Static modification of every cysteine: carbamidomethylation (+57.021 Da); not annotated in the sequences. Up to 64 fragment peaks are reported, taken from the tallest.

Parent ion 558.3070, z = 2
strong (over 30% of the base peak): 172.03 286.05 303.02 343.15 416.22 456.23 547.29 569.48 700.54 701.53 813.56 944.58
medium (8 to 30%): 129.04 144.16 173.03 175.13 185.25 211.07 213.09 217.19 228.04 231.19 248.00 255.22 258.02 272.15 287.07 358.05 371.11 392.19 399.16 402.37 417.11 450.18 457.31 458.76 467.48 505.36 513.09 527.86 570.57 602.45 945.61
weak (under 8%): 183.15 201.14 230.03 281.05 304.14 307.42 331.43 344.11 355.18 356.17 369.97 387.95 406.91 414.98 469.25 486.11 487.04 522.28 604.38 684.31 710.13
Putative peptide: [Carbamyl]-QMIMILAPR
Probability: 0.90
Modifications: carbamylation on the N-terminus; Elemental formula: C48H86N14O12S2; Precursor error: +0.3 ppm; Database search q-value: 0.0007; Protein: Translation initiation factor IF-3 (infC, B7KV98); Location: 165-173; Order not shown by the fragments: none
Ion assignments:
ion	m/z
a1	144.16
b1	172.03
y1	175.13
y2-NH3	255.22
y2	272.15
b2-NH3	286.05
b2	303.02
y3	343.15
b3-NH3	399.16
b3	416.22
b3 isotope	417.11
y4	456.23
y4 isotope	457.31
b4	547.29
y5	569.48
y5 isotope	570.57
y6	700.54
y6 isotope	701.53
y7	813.56
y8	944.58
y8 isotope	945.61

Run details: organism=Methylorubrum extorquens PA1. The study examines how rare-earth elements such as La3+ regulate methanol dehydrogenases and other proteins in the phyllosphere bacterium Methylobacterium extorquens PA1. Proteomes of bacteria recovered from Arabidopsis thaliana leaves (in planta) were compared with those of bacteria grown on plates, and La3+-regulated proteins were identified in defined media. Sample details: strain: PA1; material: bacterial cells. Enzymatic digestion was performed using trypsin. Acquired on Orbitrap Fusion with HCD. Fragments were measured at unit resolution, so match them within 0.5 m/z.